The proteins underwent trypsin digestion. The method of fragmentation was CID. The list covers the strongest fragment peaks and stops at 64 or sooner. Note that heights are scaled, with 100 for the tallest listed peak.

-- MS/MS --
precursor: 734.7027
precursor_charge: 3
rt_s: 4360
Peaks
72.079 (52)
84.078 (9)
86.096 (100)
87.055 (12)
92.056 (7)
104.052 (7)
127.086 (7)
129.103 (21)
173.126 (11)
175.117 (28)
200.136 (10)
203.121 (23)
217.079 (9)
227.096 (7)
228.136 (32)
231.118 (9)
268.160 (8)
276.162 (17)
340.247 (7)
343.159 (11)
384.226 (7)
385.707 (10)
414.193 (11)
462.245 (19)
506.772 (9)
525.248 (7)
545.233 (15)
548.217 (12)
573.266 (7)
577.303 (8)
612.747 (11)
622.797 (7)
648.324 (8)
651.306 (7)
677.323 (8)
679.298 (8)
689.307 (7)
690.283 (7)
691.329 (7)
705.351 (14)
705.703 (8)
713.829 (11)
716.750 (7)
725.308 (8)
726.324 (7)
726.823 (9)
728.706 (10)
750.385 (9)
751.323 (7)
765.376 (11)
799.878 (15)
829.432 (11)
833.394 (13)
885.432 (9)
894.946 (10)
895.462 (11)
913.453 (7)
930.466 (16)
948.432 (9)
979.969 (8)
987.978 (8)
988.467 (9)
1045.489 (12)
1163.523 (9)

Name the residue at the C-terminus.
That is arginine (R).

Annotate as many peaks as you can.
mz,ion
175.12,y1
276.16,y2
462.25,y3
648.32,y4
705.35,y5
833.39,y6
948.43,y7
525.25,y8^2
1163.52,y9
765.38,y13^2
829.43,y14^2
894.95,y15^2
930.47,y16^2
987.98,y17^2
228.14,b2
343.16,b3
414.19,b4
545.23,b5
577.30,b11^2
573.27,y9-H2O^2
622.80,y10-H2O^2
200.14,a2
728.71,precursor-H2O^3
384.23,int(GLVN)
72.08,immonium V
86.10,immonium L/I
87.06,immonium N
104.05,immonium M

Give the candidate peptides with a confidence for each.
LNDAMKPGLVNTDQGWWTR
Confidence: very high

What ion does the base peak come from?
The ion observed at m/z 86.096 is immonium L/I. It represents the immonium ion of leucine or isoleucine.

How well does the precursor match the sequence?
Computed m/z 734.6969, giving +7.9 ppm error.

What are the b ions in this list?
b2, b3, b4, b5 and b11.

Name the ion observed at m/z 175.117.
m/z 175.117 represents y1, namely the last residue (R), charge 1+.